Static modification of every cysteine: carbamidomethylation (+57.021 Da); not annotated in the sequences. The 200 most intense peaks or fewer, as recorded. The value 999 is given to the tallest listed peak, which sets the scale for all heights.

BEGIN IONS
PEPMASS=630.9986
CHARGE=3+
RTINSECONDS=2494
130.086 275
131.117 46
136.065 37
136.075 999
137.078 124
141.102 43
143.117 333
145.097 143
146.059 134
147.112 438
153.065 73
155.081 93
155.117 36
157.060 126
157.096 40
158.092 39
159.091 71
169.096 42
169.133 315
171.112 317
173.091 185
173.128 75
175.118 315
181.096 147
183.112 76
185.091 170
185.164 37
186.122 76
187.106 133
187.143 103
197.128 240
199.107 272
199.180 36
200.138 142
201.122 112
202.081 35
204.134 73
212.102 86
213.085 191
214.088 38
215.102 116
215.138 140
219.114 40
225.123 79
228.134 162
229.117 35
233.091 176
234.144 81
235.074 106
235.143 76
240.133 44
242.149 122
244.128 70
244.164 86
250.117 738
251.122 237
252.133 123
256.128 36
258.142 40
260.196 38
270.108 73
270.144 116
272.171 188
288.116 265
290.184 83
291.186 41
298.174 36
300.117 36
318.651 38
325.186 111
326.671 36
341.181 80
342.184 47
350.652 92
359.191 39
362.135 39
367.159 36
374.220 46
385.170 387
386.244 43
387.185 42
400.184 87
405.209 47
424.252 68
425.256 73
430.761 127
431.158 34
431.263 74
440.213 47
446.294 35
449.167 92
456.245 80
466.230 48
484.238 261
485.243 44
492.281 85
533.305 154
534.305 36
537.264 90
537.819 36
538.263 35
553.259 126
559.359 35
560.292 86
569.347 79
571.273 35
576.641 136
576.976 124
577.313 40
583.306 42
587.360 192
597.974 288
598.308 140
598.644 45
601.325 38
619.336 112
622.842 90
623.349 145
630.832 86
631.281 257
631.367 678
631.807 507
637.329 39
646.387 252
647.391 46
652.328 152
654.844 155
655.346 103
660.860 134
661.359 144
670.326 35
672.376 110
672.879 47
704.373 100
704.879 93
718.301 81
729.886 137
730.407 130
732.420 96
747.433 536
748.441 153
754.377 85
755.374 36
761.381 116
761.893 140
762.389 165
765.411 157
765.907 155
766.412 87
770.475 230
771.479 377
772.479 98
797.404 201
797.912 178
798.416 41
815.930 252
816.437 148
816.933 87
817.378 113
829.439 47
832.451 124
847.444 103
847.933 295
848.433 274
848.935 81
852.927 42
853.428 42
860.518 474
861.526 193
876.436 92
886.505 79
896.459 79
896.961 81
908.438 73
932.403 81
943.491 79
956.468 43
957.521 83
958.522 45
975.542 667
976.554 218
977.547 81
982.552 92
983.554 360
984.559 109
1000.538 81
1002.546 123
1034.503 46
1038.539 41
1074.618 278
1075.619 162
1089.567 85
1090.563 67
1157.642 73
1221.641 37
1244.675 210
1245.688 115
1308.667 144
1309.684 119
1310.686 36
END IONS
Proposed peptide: VPTADVSM[Oxidation]VDLTIRTEK
How sure: firm, 99%
Other candidates: none found
Modifications: oxidation on M8
Formula: C80H139N21O29S
Matched intensity: 42%
Bonds covered: 14 of 16
From protein: Glyceraldehyde-3-phosphate dehydrogenase (GapC2, Q9M7R3)
Protein's organism: Phaeodactylum tricornutum
Precursor neutral mass: 1889.974 Da
Residues whose order the peaks leave open: R14-E16
Ion assignments: y1-NH3 at 130.086, y1 at 147.112, a2 at 169.133, b2 at 197.128, int(PTA-H2O) at 252.133, y2-H2O at 258.142, int(TAD-H2O) at 270.108, int(PTA) at 270.144, int(TAD) at 288.116, b3 at 298.174, y3-H2O at 359.191, int(M[Oxidation]VD) at 362.135, y6++ at 374.220, int(PTAD) at 385.170, int(TADV) at 387.185, y7++ at 430.761, y7++ iso1 at 431.263, int(DVSM[Oxidation]) at 449.167, a5 at 456.245, b5-H2O at 466.230, b5 at 484.238, b5 iso1 at 485.243, y4 at 533.305, y4 iso1 at 534.305, int(PTADVS) at 571.273, b6 at 583.306, y16+++ at 597.974, y16+++ iso1 at 598.308, y16+++ iso2 at 598.644, y11-CH4SO++ at 622.842, y5 at 646.387, y5 iso1 at 647.391, b7-H2O at 652.328, y11++ at 654.844, y11++ iso1 at 655.346, y12-CH4SO++ at 672.376, y12-CH4SO++ iso1 at 672.879, y12++ at 704.373, y12++ iso1 at 704.879, y13-CH4SO++ at 729.886, y6-NH3 at 730.407, y6 at 747.433, y6 iso1 at 748.441, y13++ at 761.893, y13++ iso1 at 762.389, y14-CH4SO++ at 765.411, y14-CH4SO++ iso1 at 765.907, y14-CH4SO++ iso2 at 766.412, y14++ at 797.404, y14++ iso1 at 797.912, y14++ iso2 at 798.416, y15-CH4SO++ at 815.930, y15-CH4SO++ iso1 at 816.437, y15-CH4SO++ iso2 at 816.933, b8 at 817.378, y15++ at 847.933, y15++ iso1 at 848.433, y15++ iso2 at 848.935, y7 at 860.518, y7 iso1 at 861.526, y16++ at 896.459, y16++ iso1 at 896.961, y8 at 975.542, y8 iso1 at 976.554, y9 at 1074.618, y9 iso1 at 1075.619, y10-CH4SO at 1157.642, y10 at 1221.641, y11-CH4SO at 1244.675, y11-CH4SO iso1 at 1245.688, y11 at 1308.667

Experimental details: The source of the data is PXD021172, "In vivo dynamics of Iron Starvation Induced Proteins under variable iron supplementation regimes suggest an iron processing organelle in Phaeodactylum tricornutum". The biological material was derived from Phaeodactylum tricornutum. Experimental condition: material: cells. Protease for the digest: trypsin. Tandem mass spectra were obtained on Q Exactive Plus.